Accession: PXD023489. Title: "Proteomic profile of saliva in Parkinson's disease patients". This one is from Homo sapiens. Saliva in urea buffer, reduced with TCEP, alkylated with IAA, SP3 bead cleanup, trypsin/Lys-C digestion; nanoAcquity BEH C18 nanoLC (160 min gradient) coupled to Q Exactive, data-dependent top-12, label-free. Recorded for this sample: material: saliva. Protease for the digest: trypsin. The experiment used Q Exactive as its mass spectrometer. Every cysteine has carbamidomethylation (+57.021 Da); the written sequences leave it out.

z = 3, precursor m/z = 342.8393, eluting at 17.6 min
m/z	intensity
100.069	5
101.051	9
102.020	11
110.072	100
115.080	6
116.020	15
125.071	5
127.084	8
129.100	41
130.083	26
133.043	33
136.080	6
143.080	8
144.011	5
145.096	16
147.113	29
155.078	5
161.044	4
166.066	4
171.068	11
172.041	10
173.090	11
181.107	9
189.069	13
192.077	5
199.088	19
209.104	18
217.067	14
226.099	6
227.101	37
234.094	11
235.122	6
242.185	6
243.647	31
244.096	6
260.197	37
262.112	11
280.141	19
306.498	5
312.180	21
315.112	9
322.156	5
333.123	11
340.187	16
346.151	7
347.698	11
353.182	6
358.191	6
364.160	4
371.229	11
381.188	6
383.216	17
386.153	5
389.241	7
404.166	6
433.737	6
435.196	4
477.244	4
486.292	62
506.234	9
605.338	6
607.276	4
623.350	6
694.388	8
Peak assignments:
147.11 → y1 +K
260.20 → y2 +L
389.24 → y3 +E
486.29 → y4 +P
243.65 → y4++
623.35 → y5 +H
312.18 → y5++
694.39 → y6 +A
347.70 → y6++
383.22 → y7++ +A
433.74 → y8++ +T
333.12 → b3 +CTA
242.19 → y2-H2O
371.23 → y3-H2O
605.34 → y5-H2O
315.11 → b3-H2O
386.15 → b4-H2O
262.11 → b5-H2O++
133.04 → a1
143.08 → AA internal
181.11 → AH-CO internal
209.10 → AH internal
227.10 → PE internal
280.14 → AAH internal
340.19 → PEL internal
346.15 → HPE-H2O internal
364.16 → HPE internal
381.19 → TAAH internal
435.20 → AHPE internal
477.24 → HPEL internal
110.07 → H immonium
Ranking:
#1 CTAAHPELK, 0.99
Formula: C43H71N13O14S
Intensity explained: 64%
Cleavages seen: 8 of 8
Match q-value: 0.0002
Residues whose order the peaks leave open: none